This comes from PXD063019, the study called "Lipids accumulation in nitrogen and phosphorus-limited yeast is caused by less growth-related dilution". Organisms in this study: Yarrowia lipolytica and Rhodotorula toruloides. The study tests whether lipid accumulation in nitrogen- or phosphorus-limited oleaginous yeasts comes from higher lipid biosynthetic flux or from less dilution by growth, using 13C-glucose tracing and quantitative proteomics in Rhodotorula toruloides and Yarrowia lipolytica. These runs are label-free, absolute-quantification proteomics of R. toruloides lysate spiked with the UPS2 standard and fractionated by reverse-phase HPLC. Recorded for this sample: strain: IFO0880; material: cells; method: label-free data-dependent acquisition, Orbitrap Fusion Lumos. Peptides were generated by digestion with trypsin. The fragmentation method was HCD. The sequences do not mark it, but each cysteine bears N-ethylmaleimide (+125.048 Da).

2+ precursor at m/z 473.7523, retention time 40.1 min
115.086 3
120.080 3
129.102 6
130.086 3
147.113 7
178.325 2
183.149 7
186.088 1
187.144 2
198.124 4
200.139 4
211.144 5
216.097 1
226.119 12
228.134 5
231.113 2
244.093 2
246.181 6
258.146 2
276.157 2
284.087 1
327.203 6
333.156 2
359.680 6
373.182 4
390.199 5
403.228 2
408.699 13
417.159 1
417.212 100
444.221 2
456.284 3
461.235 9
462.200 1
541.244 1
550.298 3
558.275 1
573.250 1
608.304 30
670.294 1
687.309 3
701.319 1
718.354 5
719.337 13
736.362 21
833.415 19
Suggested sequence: LPQFANEK (0.99)
Precursor mass error: -2.0 ppm | Intensity explained: 86% | Backbone bonds with an ion: 7 of 7 | Precursor neutral mass: 945.490 Da | Specificity: one end was not made by the enzyme | Order not shown by the fragments: none
Identified fragments: 417.212 is y_7^2 | 608.304 is y_5 | 736.362 is y_6 | 833.415 is y_7 | 408.699 is y_7-NH3^2 | 719.337 is y_6-NH3 | 226.119 is int(PQ) | 461.235 is y_4 | 183.149 is a_2 | 147.113 is y_1 | 359.680 is y_6-H2O^2 | 129.102 is y_1-H2O | 390.199 is y_3 | 211.144 is b_2 | 718.354 is y_6-H2O | 198.124 is int(PQ-CO) | 130.086 is y_1-NH3 | 120.080 is imm F | 687.309 is int(PQFANE) | 444.221 is int(PQFA) | 276.157 is y_2 | 258.146 is y_2-H2O | 244.093 is int(NE) | 333.156 is int(FAN) | 462.200 is int(FANE) | 186.088 is int(AN) | 216.097 is int(NE-CO)